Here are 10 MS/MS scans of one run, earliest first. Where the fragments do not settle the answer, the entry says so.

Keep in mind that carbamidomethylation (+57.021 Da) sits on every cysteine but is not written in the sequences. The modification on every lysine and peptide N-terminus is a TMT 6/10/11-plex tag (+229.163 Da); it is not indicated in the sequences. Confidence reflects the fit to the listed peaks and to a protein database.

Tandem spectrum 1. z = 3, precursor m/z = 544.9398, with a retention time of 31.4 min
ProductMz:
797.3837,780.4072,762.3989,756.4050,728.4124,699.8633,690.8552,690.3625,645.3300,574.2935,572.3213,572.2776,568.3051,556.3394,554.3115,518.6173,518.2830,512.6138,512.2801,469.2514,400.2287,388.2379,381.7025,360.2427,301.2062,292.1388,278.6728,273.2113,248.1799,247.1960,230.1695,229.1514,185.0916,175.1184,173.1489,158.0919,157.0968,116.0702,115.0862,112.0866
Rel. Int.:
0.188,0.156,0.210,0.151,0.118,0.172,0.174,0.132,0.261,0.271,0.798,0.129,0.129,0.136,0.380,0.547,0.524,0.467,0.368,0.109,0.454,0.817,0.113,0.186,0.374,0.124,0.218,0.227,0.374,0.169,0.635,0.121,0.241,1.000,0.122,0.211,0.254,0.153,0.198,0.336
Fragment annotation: 112.0866: Imm-R-NH3, 157.0968: internal SP-CO, 158.0919: y1-NH3, 175.1184: y1, 185.0916: internal SP, 230.1695: tag ion, 273.2113: a1, 301.2062: b1, 360.2427: a2, 388.2379: b2, 400.2287: y3, 469.2514: y4-H3PO4, 512.2801: parent-H3PO4+++, 512.6138: parent-H3PO4+++ M+1, 554.3115: b4-H2O, 568.3051: b10-H3PO4++, 572.3213: b4, 728.4124: a6, 756.4050: b6
Proposed sequence: ASPSPSPGRS[Phospho]PQR
Probability: 0.75
Competing matches: ASPSPS[Phospho]PGRSPQR (confidence 0.05)
Too few site-determining ions to place the modification firmly.

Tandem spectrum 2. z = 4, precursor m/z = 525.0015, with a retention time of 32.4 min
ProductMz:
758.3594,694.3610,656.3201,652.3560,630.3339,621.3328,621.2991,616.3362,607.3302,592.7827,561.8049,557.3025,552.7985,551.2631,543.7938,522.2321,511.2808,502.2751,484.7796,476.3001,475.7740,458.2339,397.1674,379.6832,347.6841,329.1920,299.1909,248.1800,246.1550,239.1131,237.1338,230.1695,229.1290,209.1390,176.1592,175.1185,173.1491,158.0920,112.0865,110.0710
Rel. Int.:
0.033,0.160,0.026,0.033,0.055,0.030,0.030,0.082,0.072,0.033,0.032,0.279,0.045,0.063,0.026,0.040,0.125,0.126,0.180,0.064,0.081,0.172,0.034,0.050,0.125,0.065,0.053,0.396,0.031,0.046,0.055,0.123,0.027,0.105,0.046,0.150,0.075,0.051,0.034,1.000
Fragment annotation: 110.0710: Imm-H, 112.0865: Imm-R-NH3, 158.0920: y1-NH3, 175.1185: y1, 229.1290: y2-NH3, 230.1695: tag ion, 246.1550: y2, 329.1920: y3-CH4SO, 347.6841: y6-CH4SO++, 379.6832: y6++, 458.2339: y4-CH4SO, 522.2321: y4, 557.3025: y5-CH4SO, 621.2991: y5, 694.3610: y6-CH4SO, 758.3594: y6
Proposed sequence: ARSTSATDT[Phospho]HHVEM[Oxidation]AR picked at isotope +2
Probability: 0.15
Competing matches: ARSTS[Phospho]ATDTHHVEM[Oxidation]AR picked at isotope +2 (confidence 0.15); ARSTSAT[Phospho]DTHHVEM[Oxidation]AR picked at isotope +2 (confidence 0.10); ARS[Phospho]TSATDTHHVEM[Oxidation]AR picked at isotope +2 (confidence 0.10)
Too few site-determining ions to place the modification firmly.

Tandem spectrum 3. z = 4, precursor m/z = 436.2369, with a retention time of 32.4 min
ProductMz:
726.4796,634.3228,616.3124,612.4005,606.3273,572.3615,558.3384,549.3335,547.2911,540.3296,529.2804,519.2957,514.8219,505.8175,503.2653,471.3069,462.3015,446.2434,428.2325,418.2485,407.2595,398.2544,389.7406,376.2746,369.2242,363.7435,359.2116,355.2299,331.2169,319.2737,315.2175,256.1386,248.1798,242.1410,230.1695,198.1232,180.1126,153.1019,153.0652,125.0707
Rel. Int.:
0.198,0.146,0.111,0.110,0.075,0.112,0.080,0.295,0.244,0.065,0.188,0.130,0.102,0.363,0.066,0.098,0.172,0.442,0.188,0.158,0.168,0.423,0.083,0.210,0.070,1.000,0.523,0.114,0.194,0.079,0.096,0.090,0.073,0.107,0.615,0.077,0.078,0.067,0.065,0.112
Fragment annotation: 230.1695: tag ion, 315.2175: y3++, 331.2169: a1, 355.2299: y4-NH3++, 359.2116: b1, 363.7435: y4++, 376.2746: y1, 398.2544: y5-H3PO4++, 428.2325: y8+++, 612.4005: y3-NH3, 726.4796: y4
Proposed sequence: ETEFLS[Phospho]PPRK
Probability: 0.65
Competing matches: ET[Phospho]EFLSPPRK (confidence 0.35)
Too few site-determining ions to place the modification firmly.

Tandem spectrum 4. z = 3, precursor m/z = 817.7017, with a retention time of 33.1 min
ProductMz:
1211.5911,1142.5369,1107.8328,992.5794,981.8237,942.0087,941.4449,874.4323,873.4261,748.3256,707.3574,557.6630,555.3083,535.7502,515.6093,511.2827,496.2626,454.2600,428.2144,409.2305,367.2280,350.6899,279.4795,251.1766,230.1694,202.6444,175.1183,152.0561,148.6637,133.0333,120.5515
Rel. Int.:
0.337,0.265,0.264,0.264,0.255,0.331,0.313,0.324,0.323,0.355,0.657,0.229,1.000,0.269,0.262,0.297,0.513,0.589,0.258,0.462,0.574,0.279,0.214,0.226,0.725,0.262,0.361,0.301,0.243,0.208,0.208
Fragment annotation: 175.1183: y1, 230.1694: tag ion, 367.2280: b1, 409.2305: y3, 454.2600: b2, 496.2626: y4, 555.3083: b3, 707.3574: y6, 873.4261: y8-H3PO4, 874.4323: y8-H3PO4 M+1, 1211.5911: y12-H3PO4
Proposed sequence: HSTPSNSSNPSGPPS[Phospho]PNSPHR picked at isotope +1
Probability: 0.85
Elemental formula: C95[13C]4H154N32[15N]O38P; Cleavages seen: 7 of 20; Order taken from the database: P4-S15, P16-N17, P19-H20

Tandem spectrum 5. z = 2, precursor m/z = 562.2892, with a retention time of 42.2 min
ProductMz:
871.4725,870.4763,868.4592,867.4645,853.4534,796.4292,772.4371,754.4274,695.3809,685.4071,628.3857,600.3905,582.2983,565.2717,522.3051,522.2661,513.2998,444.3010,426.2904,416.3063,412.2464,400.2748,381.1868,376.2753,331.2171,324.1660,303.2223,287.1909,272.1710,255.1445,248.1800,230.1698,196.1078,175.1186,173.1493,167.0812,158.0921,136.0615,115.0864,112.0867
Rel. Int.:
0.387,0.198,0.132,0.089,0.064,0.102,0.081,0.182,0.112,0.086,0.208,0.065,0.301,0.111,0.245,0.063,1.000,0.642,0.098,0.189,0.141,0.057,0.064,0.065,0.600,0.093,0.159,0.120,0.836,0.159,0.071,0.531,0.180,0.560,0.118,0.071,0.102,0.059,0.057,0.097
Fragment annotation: 112.0867: Imm-R-NH3, 158.0921: y1-NH3, 175.1186: y1, 230.1698: tag ion, 255.1445: y2-NH3, 272.1710: y2, 303.2223: a1, 331.2171: b1, 416.3063: a2, 426.2904: b2-H2O, 444.3010: b2, 513.2998: parent-H3PO4++, 582.2983: y6-H3PO4, 600.3905: a4, 628.3857: b4, 685.4071: b5, 695.3809: y7-H3PO4, 754.4274: b6-H3PO4
Proposed sequence: TLPSGS[Phospho]PR
Probability: 0.99
Elemental formula: C42[13C]4H80N12[15N]O17P; Precursor mass error: +0.1 ppm; Cleavages seen: 6 of 7; Order taken from the database: P3-S4

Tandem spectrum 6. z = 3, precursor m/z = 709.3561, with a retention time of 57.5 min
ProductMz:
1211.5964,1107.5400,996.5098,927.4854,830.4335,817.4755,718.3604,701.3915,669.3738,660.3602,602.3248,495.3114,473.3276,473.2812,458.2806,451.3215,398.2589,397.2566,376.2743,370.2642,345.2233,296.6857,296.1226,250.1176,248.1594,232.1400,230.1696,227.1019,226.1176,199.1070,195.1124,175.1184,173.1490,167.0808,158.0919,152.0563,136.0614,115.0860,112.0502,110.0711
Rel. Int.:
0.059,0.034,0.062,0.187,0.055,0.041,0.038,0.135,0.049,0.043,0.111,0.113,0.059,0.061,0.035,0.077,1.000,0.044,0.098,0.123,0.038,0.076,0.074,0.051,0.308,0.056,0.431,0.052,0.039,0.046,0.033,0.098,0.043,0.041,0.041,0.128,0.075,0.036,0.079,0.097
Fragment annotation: 158.0919: y1-NH3, 175.1184: y1, 195.1124: internal PP, 199.1070: internal PE-CO, 226.1176: internal PQ, 227.1019: internal PE, 230.1696: tag ion, 232.1400: y2, 345.2233: y3, 370.2642: a2, 398.2589: b2, 473.2812: y4, 495.3114: b3, 602.3248: y5, 701.3915: y6, 817.4755: b6, 830.4335: y7, 927.4854: y8, 996.5098: y9-H3PO4, 1211.5964: y11-H3PO4
Proposed sequence: PAPPPQSQS[Phospho]PEVEQLGR
Probability: 0.95
Competing matches: PAPPPQS[Phospho]QSPEVEQLGR (confidence 0.05)
Too few site-determining ions to place the modification firmly.
Elemental formula: C86[13C]4H146N24[15N]O32P; Precursor mass error: +2.7 ppm; Cleavages seen: 11 of 16; Order taken from the database: P1-A2, P4-Q6, S7-S9

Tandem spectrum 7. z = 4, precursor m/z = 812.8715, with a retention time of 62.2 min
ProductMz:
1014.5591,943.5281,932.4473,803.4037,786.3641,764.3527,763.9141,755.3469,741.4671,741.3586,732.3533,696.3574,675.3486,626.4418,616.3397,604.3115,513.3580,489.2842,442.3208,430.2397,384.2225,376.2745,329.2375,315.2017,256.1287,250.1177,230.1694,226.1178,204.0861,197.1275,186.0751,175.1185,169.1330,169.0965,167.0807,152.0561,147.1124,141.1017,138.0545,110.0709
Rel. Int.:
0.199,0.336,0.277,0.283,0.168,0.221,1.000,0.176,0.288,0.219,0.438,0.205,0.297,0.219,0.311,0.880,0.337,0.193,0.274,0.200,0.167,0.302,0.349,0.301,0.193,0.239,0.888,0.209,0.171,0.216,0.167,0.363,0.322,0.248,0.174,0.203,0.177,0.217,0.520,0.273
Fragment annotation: 110.0709: Imm-H, 175.1185: y1, 230.1694: tag ion, 489.2842: b3, 604.3115: b4, 675.3486: b5, 696.3574: y5, 803.4037: b6, 932.4473: b7
Proposed sequence: TSADAQEPAS[Phospho]PVVSPQQS[Phospho]PPTSPHTWR picked at isotope +1
Probability: 0.15
Competing matches: TSADAQEPAS[Phospho]PVVSPQQSPPTS[Phospho]PHTWR picked at isotope +1 (confidence 0.15); TSADAQEPASPVVSPQQS[Phospho]PPTS[Phospho]PHTWR picked at isotope +1 (confidence 0.15); TSADAQEPASPVVS[Phospho]PQQS[Phospho]PPTSPHTWR picked at isotope +1 (confidence 0.10)
Too few site-determining ions to place the modification firmly.

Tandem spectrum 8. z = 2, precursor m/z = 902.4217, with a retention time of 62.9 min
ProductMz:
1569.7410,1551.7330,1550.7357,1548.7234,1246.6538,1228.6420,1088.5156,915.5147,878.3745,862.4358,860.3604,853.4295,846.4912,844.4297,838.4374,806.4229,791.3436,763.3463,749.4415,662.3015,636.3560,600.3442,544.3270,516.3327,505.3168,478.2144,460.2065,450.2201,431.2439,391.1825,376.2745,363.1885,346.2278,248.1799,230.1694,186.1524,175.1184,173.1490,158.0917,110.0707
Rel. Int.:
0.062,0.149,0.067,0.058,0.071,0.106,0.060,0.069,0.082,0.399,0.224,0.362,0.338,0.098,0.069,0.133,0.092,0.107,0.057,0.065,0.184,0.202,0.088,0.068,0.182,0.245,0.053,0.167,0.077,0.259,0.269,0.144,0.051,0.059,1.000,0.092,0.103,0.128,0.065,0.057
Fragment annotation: 230.1694: tag ion, 376.2745: y1, 505.3168: y2, 636.3560: y3, 749.4415: y4, 846.4912: y5, 915.5147: y6-H2O, 1228.6420: y9-H2O, 1246.6538: y9
Proposed sequence: CS[Phospho]PSESPLMEK picked at isotope +1
Probability: 0.90
Elemental formula: C67[13C]8H126N15[15N]2O27PS2; Cleavages seen: 6 of 10; Order taken from the database: C1-S2, P3-S6

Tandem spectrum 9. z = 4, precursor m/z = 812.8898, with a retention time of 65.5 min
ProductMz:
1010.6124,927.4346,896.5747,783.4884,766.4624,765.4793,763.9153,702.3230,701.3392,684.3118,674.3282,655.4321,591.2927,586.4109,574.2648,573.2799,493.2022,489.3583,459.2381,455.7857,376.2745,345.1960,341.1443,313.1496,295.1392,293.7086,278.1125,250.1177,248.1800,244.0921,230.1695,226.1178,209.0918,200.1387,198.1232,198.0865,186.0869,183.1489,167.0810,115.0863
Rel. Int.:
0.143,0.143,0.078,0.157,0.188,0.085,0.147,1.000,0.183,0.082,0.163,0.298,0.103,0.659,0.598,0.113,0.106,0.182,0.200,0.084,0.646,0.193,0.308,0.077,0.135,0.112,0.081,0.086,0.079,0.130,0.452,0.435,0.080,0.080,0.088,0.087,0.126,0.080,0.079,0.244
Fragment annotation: 186.0869: internal AN, 198.1232: internal QP-CO, 226.1178: internal QP, 230.1695: tag ion, 244.0921: internal DQ, 293.7086: y3++, 295.1392: internal QSP-H2O, 313.1496: internal QSP, 341.1443: internal DQP, 345.1960: b1, 376.2745: y1, 459.2381: b2, 489.3583: y2, 574.2648: b3, 586.4109: y3, 655.4321: y4-H2O, 674.3282: a4, 684.3118: b4-H2O, 702.3230: b4, 783.4884: y5-H2O, 896.5747: y6-H2O, 927.4346: b6, 1010.6124: y7-H2O
Proposed sequence: N[Deamidated]NDQPQS[Phospho]ANANEPQDSTVNLQSPLK
Probability: 0.80
Competing matches: NNDQPQSANANEPQDSTVNLQS[Phospho]PLK picked at isotope +1 (confidence 0.05)

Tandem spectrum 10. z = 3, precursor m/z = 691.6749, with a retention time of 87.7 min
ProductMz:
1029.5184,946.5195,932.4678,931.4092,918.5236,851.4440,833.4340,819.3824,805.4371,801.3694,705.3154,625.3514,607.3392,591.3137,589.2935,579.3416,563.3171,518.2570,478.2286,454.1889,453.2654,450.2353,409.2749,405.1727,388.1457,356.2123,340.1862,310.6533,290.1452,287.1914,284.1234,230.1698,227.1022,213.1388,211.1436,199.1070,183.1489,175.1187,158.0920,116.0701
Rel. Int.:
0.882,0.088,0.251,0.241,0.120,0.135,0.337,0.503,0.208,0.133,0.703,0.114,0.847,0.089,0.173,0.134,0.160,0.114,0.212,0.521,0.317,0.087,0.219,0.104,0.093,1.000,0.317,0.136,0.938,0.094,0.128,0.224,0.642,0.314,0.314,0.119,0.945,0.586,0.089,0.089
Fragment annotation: 158.0920: y1-NH3, 175.1187: y1, 183.1489: internal LP-CO, 199.1070: internal PE-CO, 211.1436: internal LP, 227.1022: internal PE, 230.1698: tag ion, 284.1234: internal GPE, 287.1914: b1, 290.1452: y2, 340.1862: internal PEL, 356.2123: b2-H3PO4, 388.1457: y3-NH3, 405.1727: y3, 453.2654: b3-H3PO4, 454.1889: b2, 478.2286: internal PPGPE, 518.2570: y4, 589.2935: y5, 591.3137: internal PPGPEL, 607.3392: b5-H3PO4, 625.3514: internal PIETAL, 705.3154: b5, 801.3694: y7-H2O, 819.3824: y7, 833.4340: b7-H3PO4, 931.4092: b7, 932.4678: y8, 946.5195: b8-H3PO4, 1029.5184: y9
Proposed sequence: GS[Phospho]PPGPELPIETALDDR
Probability: 0.99
Elemental formula: C84[13C]4H143N21[15N]O33P; Precursor mass error: -0.1 ppm; Cleavages seen: 12 of 16; Peptide ends: one end was not made by the enzyme; Order taken from the database: P3-G5, P6-E7, E11-T12

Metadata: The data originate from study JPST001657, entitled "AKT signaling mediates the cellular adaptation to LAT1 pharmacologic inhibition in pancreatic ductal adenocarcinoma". The sample was obtained from Homo sapiens. Proteins were digested with trypsin. MS/MS acquired on Q Exactive.